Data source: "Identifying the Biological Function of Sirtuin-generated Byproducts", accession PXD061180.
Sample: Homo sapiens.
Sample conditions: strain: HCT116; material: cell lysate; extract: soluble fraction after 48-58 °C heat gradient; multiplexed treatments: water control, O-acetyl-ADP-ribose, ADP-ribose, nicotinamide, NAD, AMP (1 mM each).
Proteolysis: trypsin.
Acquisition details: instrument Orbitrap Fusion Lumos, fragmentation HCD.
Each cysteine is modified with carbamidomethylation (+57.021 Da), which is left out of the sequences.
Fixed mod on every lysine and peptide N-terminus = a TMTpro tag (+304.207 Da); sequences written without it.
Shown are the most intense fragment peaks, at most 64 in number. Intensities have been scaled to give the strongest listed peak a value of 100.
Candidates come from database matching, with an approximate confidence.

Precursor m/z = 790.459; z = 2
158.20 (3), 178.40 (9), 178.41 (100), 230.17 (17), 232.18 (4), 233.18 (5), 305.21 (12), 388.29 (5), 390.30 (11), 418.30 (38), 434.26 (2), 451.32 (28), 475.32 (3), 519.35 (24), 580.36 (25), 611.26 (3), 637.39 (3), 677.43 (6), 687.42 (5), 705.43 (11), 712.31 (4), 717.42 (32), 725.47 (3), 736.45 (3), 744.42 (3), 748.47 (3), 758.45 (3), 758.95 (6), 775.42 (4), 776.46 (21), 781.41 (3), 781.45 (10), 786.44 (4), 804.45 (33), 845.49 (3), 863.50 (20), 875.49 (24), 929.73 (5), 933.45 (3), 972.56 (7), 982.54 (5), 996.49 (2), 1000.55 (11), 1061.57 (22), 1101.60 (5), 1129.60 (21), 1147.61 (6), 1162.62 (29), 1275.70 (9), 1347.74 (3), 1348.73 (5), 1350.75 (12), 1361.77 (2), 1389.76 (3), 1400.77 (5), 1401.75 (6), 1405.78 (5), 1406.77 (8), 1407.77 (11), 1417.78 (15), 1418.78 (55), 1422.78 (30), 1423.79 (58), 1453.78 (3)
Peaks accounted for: 451.32 [y1]; 580.36 [y2]; 717.42 [y3]; 804.45 [y4]; 875.49 [y5]; 1061.57 [y6]; 1162.62 [y7]; 418.30 [b1]; 519.35 [b2]; 705.43 [b3]; 776.46 [b4]; 863.50 [b5]; 1000.55 [b6]; 1129.60 [b7]; 786.44 [y4-H2O]; 687.42 [b3-H2O]; 758.45 [b4-H2O]; 845.49 [b5-H2O]; 982.54 [b6-H2O]; 390.30 [a1]; 677.43 [a3]; 748.47 [a4]; 972.56 [a6]; 1101.60 [a7]; 781.45 [prec-H2O²⁺]; 305.21 [whole tag]
Leading candidate: LTWASHEK
Match probability: 0.99
Modifications: only the fixed ones; Elemental formula: C60[13C]14H116N14[15N]4O19; Share of listed intensity explained: 49%; Bond coverage: 7 of 7; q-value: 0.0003; Source protein: Protein S100-A9 (S100A9, P06702); Protein positions: 86-93; Species: Homo sapiens; Observed mass: 1578.903 Da